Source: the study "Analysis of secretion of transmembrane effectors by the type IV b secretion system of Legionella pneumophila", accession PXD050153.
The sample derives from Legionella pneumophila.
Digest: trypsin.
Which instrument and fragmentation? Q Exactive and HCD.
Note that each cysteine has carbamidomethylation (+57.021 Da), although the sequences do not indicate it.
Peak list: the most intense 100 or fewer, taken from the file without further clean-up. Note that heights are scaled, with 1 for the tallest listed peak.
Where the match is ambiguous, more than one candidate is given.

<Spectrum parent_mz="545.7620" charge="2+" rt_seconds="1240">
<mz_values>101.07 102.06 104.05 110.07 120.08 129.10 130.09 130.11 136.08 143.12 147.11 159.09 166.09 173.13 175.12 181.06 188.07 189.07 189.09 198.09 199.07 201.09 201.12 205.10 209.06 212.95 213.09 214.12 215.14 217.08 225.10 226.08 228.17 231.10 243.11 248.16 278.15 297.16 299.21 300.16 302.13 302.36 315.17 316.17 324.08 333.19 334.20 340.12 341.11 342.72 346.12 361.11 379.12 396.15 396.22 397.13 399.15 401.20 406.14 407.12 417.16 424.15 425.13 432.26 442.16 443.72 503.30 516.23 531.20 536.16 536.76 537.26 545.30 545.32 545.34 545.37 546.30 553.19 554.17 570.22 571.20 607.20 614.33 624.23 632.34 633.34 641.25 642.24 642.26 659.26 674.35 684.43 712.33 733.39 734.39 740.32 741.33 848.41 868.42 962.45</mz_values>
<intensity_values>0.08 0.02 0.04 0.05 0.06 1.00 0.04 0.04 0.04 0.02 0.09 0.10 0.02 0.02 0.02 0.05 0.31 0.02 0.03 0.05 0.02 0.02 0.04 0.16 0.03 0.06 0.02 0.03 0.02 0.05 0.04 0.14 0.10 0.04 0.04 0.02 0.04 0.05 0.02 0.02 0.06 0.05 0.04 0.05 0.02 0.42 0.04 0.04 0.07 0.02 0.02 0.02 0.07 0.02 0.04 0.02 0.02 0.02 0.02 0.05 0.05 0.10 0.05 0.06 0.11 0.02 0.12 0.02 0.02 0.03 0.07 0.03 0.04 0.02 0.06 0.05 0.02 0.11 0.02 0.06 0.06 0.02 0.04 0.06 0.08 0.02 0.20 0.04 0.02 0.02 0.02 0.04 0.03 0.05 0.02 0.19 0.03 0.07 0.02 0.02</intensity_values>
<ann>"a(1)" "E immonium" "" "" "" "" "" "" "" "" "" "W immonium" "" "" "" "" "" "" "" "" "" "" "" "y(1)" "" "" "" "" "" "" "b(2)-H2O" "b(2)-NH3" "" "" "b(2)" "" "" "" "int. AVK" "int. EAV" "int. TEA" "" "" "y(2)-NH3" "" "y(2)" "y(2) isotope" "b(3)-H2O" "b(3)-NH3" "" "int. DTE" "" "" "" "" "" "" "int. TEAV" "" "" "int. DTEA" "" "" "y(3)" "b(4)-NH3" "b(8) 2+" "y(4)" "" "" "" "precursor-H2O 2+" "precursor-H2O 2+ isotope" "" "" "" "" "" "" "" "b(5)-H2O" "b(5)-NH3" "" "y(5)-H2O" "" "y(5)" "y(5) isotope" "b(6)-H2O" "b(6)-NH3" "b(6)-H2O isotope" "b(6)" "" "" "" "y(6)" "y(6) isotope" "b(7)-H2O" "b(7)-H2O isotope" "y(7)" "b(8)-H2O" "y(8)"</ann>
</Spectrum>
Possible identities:
* QNDTEAVKW, 99%
Modifications: none
Elemental formula: C47H71N13O17
Theoretical neutral mass: 1089.5091 Da
Mass error: +0.3 ppm
Intensity explained: 44%
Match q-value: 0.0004
Precursor neutral mass: 1089.509 Da
Residues the ladder does not order: none